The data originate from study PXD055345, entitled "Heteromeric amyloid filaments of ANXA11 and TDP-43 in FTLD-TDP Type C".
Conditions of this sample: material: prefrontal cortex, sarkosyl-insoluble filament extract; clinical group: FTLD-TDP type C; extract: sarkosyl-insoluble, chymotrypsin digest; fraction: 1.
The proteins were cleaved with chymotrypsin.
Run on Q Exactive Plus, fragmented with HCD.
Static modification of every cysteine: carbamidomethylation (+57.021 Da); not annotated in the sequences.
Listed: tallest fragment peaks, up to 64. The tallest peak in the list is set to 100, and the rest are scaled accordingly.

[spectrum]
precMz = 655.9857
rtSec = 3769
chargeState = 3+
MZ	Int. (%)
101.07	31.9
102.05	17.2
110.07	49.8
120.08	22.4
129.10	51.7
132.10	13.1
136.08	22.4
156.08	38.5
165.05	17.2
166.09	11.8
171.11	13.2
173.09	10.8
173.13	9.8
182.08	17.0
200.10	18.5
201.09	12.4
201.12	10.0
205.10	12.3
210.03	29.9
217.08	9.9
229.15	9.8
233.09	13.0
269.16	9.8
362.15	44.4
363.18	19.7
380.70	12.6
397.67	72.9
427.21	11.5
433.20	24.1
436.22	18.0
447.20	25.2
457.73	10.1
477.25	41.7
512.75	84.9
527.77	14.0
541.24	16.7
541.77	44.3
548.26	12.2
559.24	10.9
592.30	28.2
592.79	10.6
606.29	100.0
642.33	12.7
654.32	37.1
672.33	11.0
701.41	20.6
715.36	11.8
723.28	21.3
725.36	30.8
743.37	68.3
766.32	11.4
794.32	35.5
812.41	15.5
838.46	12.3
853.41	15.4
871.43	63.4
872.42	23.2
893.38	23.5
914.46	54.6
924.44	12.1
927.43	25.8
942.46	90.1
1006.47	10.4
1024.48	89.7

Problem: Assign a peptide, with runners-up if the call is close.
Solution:
* EASRDLAQAPDMQGGHAVL - 99%

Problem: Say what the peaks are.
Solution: 101.07 immonium Q, 102.05 a1, 110.07 immonium H, 132.10 y1, 171.11 AV internal, 173.09 a2, 200.10 AQ internal, 201.09 b2, 363.18 b7-H2O²⁺, 427.21 b8-H2O²⁺, 436.22 b8²⁺, 512.75 y10²⁺, 541.24 b5-H2O, 548.26 y11²⁺, 559.24 b5, 654.32 b6-H2O, 672.33 b6, 725.36 b7-H2O, 743.37 b7, 812.41 y8, 853.41 b8-H2O, 871.43 b8, 914.46 a9, 927.43 y9, 942.46 b9, 1006.47 y10-H2O, 1024.48 y10

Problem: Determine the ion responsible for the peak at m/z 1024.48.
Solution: The signal at m/z 1024.48 is annotated y10: the last 10 residues (PDMQGGHAVL), charge 1+.